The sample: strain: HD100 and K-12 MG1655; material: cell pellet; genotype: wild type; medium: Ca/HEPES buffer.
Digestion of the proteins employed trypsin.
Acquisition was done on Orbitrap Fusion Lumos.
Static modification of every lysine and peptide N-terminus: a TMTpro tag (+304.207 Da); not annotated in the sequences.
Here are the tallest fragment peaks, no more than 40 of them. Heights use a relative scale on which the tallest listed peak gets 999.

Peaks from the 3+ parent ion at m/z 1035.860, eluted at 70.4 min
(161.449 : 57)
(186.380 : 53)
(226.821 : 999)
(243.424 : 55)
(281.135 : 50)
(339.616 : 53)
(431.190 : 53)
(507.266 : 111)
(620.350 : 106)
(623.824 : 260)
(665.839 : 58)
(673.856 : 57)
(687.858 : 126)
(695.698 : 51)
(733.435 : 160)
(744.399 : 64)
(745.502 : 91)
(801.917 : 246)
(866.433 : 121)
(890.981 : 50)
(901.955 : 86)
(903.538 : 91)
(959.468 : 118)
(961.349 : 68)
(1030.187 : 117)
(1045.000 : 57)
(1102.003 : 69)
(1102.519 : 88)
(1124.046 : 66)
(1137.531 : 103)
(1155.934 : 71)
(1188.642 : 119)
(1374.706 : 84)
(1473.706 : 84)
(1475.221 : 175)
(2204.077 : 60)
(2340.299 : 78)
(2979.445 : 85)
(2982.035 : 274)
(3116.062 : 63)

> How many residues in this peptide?
27 residues.

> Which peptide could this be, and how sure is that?
RPGAGPQYDQIDEADNGNAVIIAGFGR
Estimated probability: 0.99

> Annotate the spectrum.
507.266 y5
620.350 y6
623.824 b9 2+
687.858 b10 2+
733.435 y7
744.399 b11 2+
801.917 b12 2+
866.433 b13 2+
901.955 b14 2+
903.538 y9
959.468 b15 2+
1030.187 precursor-NH3 3+
1045.000 b17 2+
1102.003 b18 2+
1137.531 b19 2+
1188.642 y12
1374.706 b10

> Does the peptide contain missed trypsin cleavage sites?
No, none.

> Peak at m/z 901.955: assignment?
The ion b14 2+ gives the peak at m/z 901.955; it corresponds to the first 14 residues (RPGAGPQYDQIDEA), charge 2+.

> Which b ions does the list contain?
b9, b10, b11, b12, b13, b14, b15, b17, b18 and b19.

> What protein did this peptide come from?
Glutathione-regulated K+ efflux antiporter (Bd0658, Q6MQ29), residues 431 to 457.